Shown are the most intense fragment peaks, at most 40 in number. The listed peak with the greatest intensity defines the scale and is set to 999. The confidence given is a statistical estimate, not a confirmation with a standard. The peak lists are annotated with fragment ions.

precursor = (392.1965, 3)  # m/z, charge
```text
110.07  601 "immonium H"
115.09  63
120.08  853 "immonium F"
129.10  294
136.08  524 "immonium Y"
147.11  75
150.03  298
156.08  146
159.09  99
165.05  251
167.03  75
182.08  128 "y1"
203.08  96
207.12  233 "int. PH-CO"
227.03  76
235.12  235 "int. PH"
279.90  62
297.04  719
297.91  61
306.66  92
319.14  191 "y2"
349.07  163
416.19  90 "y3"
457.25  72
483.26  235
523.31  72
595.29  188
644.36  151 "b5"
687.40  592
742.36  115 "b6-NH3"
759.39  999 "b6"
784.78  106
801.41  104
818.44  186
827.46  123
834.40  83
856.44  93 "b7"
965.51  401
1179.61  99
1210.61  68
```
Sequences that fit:
* FPRSRDPHY (confidence 99%)
Mods: none
Elemental formula: C53H75N17O14
Theoretical neutral mass: 1173.5679 Da
Share of listed intensity explained: 46%
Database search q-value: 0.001
Protein: Lipolysis-stimulated lipoprotein receptor (LSR, Q86X29)
Location: 543-551
Organism: Homo sapiens
Observed mass: 1173.568 Da

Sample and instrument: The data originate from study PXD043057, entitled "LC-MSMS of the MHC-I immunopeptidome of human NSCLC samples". Source species: Homo sapiens. Conditions of this sample: material: lung tumor tissue; clinical group: non-small cell lung carcinoma; extract: MHC class I immunoprecipitation (W6/32), eluted peptides. The peptides under study were measured in the absence of a protease digestion step. Source instrument: orbitrap.